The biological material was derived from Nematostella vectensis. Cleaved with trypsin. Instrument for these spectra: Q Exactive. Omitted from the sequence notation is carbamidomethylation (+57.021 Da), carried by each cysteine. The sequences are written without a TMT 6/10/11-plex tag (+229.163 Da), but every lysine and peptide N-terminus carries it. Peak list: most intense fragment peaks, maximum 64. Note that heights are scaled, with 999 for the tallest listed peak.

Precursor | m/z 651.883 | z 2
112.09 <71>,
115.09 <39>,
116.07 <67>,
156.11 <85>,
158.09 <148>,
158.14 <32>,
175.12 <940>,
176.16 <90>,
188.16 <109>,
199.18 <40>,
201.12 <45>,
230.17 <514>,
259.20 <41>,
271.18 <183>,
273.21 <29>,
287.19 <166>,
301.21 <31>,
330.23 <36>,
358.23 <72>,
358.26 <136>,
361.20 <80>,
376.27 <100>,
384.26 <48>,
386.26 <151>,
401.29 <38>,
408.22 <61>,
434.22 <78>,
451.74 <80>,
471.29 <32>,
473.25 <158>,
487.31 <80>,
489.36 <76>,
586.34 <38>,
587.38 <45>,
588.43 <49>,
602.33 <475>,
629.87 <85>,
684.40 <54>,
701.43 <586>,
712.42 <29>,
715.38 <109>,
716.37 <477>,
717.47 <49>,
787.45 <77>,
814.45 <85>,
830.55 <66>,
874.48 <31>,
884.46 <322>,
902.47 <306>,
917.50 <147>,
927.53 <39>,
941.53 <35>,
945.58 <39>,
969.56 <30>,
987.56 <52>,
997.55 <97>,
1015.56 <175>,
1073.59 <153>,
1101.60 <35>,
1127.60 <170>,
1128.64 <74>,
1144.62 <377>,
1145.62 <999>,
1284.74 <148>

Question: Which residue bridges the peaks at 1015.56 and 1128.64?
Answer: Here the gap is 113.08, a match for leucine or isoleucine (L/I) with its residue mass of 113.08.

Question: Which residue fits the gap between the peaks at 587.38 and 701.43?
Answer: For a gap of 114.05, the match is asparagine (N), with residue mass 114.04.

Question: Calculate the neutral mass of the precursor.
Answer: Neutral mass = 2 × (m/z − 1.00728) = 1301.751 Da.

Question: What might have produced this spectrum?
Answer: GVTDNVSLLR - 99%

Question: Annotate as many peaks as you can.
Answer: imm R-NH3 at 112.09, y1-NH3+ at 158.09, y1+ at 175.12, int(VT) at 201.12, cleaved tag at 230.17, a1+ at 259.20, y2-NH3+ at 271.18, b1+ at 287.19, a2+ at 358.26, y3-NH3+ at 384.26, b2+ at 386.26, y3+ at 401.29, y4-NH3+ at 471.29, b3+ at 487.31, y5+ at 587.38, b4+ at 602.33, y6-NH3+ at 684.40, y6+ at 701.43, b5+ at 716.37, a7+ at 874.48, b7-H2O+ at 884.46, b7+ at 902.47, y8+ at 917.50, a8+ at 987.56, b8-H2O+ at 997.55, b8+ at 1015.56, b9+ at 1128.64

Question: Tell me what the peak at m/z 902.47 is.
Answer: The ion b7+ accounts for m/z 902.47: the first 7 residues (GVTDNVS), charge 1+.

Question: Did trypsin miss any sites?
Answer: None were missed.

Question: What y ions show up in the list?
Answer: y1, y3, y5, y6 and y8.

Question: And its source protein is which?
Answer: Propionyl-CoA carboxylase alpha chain, mitochondrial (NEMVEDRAFT_v1g171935, A7SLP5), residues 453 to 462.